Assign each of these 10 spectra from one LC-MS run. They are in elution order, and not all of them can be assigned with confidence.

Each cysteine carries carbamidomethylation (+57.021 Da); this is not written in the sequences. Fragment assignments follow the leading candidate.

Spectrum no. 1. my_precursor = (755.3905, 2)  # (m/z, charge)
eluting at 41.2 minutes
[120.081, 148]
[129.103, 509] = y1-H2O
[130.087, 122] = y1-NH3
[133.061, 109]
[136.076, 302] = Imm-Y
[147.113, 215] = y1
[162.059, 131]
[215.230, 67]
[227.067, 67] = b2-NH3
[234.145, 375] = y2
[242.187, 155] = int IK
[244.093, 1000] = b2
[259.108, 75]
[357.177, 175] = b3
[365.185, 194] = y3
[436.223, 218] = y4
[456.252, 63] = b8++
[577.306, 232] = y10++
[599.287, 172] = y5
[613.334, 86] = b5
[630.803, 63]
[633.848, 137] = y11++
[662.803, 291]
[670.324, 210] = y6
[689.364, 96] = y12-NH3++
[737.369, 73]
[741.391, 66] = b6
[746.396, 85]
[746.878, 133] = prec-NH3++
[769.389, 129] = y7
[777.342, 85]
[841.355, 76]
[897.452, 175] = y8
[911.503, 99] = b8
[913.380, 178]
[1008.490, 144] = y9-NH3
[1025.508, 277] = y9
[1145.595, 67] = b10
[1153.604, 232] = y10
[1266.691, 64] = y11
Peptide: DQIKQQVAYAMSK (high)
Chemical formula: C65H108N18O21S

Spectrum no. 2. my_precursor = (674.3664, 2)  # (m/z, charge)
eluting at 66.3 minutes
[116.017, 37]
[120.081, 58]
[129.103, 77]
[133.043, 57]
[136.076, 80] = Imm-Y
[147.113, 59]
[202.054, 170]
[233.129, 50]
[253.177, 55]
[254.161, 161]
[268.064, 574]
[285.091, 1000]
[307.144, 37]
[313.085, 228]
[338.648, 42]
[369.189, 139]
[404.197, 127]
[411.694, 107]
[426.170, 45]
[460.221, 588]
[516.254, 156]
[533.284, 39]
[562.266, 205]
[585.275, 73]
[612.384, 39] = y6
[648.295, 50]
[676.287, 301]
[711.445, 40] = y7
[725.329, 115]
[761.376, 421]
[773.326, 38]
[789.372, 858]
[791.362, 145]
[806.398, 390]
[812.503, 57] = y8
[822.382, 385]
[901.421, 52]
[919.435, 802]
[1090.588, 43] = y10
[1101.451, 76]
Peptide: SGLDYTVVRPGAL (medium)

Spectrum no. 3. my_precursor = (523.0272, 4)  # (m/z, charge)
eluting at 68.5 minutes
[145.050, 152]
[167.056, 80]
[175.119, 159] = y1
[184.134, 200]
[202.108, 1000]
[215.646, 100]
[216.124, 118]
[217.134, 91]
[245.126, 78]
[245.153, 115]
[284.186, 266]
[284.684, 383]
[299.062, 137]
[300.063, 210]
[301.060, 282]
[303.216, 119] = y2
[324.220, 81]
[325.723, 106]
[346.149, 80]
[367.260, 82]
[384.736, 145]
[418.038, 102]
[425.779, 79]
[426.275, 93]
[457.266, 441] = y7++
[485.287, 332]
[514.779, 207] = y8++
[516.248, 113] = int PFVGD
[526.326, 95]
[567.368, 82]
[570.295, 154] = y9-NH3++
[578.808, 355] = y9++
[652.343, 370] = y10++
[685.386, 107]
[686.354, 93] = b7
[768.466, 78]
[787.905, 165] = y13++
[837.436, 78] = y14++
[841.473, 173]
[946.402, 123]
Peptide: LGPFVGDVFQDIRPDEKR via the M+1 peak (high)
Chemical formula: C94H146N26O28

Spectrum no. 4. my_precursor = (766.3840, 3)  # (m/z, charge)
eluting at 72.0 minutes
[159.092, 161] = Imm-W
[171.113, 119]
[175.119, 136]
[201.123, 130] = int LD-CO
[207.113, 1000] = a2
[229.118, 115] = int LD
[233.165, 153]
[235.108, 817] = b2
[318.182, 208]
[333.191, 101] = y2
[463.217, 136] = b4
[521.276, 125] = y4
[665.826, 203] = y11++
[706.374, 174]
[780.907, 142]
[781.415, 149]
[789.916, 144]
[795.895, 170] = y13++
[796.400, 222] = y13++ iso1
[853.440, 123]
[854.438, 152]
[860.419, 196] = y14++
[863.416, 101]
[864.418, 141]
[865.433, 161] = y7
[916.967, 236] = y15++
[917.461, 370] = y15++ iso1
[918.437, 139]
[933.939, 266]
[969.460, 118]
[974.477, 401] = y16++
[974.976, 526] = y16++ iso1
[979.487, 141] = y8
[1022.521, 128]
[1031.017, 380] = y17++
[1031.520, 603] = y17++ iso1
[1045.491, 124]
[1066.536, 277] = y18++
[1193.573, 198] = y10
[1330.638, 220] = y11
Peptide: YALDLEFLHDVNSEKSTWK via the M+2 peak (high)
Chemical formula: C105H155N25O33

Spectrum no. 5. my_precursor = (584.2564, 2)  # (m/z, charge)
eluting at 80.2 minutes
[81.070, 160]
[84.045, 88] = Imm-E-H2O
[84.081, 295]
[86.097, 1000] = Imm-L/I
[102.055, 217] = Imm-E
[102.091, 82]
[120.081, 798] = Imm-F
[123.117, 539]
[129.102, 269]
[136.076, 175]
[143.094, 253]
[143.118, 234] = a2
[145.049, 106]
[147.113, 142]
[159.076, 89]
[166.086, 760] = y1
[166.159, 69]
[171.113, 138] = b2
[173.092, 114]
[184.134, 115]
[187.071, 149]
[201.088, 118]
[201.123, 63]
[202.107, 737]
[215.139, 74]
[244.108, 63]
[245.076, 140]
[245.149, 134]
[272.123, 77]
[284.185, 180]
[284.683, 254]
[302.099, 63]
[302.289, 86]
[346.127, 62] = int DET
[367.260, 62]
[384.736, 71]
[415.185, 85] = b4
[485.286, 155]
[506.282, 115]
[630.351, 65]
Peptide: GIEDETDEIF (low)

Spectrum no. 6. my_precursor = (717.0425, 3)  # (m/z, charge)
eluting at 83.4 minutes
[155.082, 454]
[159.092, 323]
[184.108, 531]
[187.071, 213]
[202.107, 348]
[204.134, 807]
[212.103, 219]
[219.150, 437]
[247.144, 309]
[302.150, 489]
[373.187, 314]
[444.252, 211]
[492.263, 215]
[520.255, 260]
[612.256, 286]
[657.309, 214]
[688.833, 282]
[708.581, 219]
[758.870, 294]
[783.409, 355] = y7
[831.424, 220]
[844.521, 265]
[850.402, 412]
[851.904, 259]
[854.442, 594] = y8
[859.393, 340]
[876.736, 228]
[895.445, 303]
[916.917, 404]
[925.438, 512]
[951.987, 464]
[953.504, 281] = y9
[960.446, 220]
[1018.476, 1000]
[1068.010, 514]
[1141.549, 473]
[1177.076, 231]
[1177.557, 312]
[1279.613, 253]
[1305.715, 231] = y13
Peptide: GGGEGGGLMKPLAAVATSFVAMK (low)

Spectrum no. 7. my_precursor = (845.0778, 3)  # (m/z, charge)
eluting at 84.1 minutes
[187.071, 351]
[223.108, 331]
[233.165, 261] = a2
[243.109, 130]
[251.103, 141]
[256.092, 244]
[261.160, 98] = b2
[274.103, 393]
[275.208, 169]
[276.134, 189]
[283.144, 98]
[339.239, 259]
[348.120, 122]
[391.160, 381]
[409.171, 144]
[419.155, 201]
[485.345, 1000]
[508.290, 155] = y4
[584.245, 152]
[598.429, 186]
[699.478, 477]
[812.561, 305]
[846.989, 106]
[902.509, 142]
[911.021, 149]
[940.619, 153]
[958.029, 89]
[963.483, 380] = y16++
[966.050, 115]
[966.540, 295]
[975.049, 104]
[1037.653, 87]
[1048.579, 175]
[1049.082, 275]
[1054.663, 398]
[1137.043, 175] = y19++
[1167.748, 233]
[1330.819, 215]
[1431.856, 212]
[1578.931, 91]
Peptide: FITMDPQAMYTIDRINN[+0.9840]GLYR (low)

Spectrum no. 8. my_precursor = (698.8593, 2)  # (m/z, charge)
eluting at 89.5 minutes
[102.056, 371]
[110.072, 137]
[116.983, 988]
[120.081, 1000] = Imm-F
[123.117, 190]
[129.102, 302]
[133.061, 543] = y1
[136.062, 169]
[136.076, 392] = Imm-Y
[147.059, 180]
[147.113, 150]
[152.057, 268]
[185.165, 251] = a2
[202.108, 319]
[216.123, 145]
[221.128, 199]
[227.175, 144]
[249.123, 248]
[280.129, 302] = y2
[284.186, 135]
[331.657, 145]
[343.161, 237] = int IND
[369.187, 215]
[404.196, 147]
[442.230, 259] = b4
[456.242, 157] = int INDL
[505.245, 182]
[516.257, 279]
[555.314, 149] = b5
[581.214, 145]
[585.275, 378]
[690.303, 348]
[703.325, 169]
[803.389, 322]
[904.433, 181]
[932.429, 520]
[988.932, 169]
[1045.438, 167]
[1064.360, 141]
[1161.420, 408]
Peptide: VINDLLGAGYTFN (medium)

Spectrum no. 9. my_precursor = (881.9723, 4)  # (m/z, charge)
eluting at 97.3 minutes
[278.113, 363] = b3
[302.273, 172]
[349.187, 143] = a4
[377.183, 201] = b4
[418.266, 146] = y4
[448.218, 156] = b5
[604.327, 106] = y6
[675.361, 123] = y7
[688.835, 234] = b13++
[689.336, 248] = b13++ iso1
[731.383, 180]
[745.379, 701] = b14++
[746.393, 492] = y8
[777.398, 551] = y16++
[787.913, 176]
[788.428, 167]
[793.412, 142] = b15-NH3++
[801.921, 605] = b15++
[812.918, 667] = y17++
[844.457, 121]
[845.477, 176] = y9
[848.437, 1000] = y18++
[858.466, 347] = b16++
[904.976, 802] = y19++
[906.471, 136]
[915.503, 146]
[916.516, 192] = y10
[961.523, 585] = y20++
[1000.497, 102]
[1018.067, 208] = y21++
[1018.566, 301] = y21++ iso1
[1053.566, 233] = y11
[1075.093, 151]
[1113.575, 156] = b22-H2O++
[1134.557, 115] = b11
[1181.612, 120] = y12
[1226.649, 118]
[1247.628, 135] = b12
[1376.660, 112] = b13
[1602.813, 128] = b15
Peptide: GGYVAKKEEGDLELIILAAGSEVQHAVAAADTLGK via the M+1 peak (high)
Chemical formula: C155H255N41O52

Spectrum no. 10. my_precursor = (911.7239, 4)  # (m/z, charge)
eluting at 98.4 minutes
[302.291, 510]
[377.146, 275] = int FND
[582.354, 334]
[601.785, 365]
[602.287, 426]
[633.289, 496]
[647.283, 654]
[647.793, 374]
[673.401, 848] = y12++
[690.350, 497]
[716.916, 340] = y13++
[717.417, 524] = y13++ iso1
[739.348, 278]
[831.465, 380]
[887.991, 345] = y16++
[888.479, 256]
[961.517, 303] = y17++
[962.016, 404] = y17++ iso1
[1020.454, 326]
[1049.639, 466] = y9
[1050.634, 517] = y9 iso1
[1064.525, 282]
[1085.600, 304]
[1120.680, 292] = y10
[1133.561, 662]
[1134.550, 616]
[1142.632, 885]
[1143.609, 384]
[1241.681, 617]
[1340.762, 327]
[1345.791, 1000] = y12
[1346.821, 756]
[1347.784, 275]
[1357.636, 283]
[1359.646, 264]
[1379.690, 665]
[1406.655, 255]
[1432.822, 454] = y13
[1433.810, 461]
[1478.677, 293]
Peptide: EIPADIIHEDELCLAFNDISPQAPVHFLVIPK via the M+3 peak (very low) / EIPADIIHEDELCLAFN[+0.9840]DISPQAPVHFLVIPK via the M+2 peak (very low)

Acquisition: Biological source: Ectocarpus siliculosus. The proteins had been digested by trypsin. MS/MS on Q Exactive HF-X, fragmentation by HCD.